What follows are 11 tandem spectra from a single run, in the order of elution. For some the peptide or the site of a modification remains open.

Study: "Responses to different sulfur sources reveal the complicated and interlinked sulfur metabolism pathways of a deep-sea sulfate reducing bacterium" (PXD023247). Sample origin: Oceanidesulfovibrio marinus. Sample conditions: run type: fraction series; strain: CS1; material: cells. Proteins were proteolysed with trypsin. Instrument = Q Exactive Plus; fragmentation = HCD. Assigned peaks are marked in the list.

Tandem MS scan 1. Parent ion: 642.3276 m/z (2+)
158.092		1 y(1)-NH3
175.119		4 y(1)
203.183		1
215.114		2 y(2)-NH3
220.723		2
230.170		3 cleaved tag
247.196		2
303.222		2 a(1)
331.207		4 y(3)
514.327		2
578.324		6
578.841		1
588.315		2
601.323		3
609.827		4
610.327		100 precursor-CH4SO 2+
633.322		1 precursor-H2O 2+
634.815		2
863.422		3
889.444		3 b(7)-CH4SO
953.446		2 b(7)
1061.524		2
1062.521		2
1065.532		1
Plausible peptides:
1. (tmt)-TM(ox)SATSEVGR [uncertain]
Precursor neutral mass: 1282.641 Da

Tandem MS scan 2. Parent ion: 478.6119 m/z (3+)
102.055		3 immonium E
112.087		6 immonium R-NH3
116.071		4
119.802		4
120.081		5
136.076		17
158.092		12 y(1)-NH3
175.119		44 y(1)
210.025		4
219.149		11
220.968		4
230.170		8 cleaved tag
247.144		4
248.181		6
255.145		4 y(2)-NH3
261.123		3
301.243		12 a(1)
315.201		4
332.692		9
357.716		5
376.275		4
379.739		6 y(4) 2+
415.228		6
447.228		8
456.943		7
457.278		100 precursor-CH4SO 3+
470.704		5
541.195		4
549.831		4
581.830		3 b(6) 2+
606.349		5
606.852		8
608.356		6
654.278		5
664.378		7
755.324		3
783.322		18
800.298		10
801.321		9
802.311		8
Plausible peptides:
1. (tmt)-VM(ox)AEEK(tmt)PR [uncertain]
Precursor neutral mass: 1432.814 Da

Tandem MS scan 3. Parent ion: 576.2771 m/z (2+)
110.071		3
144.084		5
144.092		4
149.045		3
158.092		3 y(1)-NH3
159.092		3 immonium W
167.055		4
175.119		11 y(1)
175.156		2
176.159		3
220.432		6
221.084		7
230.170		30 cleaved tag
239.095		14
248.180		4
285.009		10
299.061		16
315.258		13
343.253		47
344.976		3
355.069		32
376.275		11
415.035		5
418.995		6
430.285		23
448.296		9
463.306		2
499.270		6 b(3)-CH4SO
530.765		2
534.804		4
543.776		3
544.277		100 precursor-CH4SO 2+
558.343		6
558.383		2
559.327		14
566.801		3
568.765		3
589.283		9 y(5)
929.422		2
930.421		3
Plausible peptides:
1. (tmt)-M(ox)ADNGWGR [uncertain]
Precursor neutral mass: 1150.540 Da

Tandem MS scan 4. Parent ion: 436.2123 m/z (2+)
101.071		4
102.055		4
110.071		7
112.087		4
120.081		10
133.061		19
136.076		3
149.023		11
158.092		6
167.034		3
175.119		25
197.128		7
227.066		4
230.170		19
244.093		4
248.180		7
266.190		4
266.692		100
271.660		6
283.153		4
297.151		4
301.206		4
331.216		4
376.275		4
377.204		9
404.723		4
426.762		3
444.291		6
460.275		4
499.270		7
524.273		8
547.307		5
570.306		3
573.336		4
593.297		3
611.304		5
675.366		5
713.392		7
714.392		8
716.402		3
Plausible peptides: no confident match
Precursor neutral mass: 870.410 Da

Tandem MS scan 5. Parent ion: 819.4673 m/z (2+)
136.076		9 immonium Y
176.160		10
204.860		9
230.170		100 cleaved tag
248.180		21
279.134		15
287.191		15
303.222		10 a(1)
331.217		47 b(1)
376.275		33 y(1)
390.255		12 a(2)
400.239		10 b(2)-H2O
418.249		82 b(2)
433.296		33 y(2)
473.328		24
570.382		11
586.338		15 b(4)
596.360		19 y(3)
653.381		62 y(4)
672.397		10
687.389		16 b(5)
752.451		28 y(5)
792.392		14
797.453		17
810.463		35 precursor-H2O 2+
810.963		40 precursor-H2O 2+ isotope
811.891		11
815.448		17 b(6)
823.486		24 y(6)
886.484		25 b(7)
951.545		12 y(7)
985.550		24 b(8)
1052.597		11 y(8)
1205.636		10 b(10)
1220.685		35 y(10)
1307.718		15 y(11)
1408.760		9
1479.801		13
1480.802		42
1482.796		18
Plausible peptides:
1. (tmt)-TSPATQAVGYGK(tmt) [secure]
Monoisotopic mass: 1636.9190 Da | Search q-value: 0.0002 | Precursor neutral mass: 1636.920 Da

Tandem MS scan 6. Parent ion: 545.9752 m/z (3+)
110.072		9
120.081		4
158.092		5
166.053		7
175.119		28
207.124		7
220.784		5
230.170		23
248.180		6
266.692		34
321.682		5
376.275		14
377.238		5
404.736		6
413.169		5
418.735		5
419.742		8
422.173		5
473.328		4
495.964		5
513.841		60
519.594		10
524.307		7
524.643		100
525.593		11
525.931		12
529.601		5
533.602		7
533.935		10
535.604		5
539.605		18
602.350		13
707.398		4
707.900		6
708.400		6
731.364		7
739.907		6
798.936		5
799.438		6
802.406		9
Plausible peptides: no reliable match
Precursor neutral mass: 1634.904 Da

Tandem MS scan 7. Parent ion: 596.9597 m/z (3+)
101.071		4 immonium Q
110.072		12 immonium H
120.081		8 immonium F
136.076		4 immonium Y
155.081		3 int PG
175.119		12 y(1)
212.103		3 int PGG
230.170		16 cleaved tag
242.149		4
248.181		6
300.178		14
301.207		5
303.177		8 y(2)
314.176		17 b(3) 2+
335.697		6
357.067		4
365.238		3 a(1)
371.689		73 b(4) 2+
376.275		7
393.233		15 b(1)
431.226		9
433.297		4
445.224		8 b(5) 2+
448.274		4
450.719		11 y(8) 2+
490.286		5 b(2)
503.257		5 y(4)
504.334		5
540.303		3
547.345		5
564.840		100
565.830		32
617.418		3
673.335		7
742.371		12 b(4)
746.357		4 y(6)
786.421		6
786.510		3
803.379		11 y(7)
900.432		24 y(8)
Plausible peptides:
1. (tmt)-YPHDFPGGWAEQR [secure]
Monoisotopic mass: 1787.8583 Da | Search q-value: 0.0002 | Precursor neutral mass: 1787.857 Da

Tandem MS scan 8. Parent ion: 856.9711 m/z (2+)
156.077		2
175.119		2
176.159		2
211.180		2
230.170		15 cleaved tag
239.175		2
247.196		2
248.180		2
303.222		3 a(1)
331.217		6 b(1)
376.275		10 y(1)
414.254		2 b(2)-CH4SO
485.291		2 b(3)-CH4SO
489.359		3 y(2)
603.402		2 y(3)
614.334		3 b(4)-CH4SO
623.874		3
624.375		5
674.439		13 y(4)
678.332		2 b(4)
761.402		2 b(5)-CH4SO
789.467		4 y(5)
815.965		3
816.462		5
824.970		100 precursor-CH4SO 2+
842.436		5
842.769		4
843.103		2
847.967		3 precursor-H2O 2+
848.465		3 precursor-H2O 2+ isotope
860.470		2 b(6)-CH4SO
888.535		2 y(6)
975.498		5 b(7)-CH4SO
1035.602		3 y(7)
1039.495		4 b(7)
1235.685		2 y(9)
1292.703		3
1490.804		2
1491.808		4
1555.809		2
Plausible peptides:
1. (tmt)-TM(ox)AEFVDANLK(tmt) [secure]
Monoisotopic mass: 1711.9221 Da | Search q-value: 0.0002 | Protein: Universal stress protein (DQK91_14310, A0A6P1ZG32) | Precursor neutral mass: 1711.928 Da

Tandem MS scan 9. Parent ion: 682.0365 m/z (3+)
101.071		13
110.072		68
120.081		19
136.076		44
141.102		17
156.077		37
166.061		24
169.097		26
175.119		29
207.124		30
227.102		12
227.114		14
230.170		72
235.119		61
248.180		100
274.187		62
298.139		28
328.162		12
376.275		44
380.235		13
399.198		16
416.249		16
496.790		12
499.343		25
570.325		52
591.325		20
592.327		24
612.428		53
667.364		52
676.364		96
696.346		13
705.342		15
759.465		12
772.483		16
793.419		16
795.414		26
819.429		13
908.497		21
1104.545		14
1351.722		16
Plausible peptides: no reliable match
Precursor neutral mass: 2043.088 Da

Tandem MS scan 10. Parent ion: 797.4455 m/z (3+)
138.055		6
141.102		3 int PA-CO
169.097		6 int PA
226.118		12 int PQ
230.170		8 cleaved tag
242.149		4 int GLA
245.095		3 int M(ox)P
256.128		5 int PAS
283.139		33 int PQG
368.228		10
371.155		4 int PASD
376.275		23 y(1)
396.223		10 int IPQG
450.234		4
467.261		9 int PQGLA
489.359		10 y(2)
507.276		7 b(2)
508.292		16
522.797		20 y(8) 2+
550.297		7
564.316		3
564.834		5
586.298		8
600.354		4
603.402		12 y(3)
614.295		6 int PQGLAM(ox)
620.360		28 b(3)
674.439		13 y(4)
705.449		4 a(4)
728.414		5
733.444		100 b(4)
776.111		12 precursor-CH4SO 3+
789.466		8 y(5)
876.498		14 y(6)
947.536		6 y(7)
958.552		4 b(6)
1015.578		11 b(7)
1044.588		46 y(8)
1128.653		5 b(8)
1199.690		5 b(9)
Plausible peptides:
1. (tmt)-NYLIPQGLAM(ox)PASDANLK(tmt) [secure]
Monoisotopic mass: 2389.3081 Da | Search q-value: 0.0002 | Protein: Large ribosomal subunit protein bL9 (rplI, A0ABX6NK14) | Precursor neutral mass: 2389.315 Da

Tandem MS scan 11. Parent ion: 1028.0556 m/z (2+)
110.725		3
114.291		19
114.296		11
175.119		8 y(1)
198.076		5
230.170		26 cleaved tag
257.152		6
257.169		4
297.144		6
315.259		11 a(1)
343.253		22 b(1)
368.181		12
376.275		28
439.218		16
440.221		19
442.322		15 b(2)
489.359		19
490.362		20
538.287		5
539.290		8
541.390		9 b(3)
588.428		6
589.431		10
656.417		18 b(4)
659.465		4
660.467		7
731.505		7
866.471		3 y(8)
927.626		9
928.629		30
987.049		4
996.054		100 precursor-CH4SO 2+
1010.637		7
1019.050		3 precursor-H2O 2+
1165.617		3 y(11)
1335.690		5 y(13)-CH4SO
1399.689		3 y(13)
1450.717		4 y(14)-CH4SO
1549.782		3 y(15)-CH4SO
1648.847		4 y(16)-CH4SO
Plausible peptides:
1. (tmt)-IVVDM(ox)SGLEYISSAGLR [probable]
Monoisotopic mass: 2054.0921 Da | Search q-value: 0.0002 | Protein: Anti-sigma factor antagonist (DQK91_04905, A0A6P1ZNU3) | Precursor neutral mass: 2054.097 Da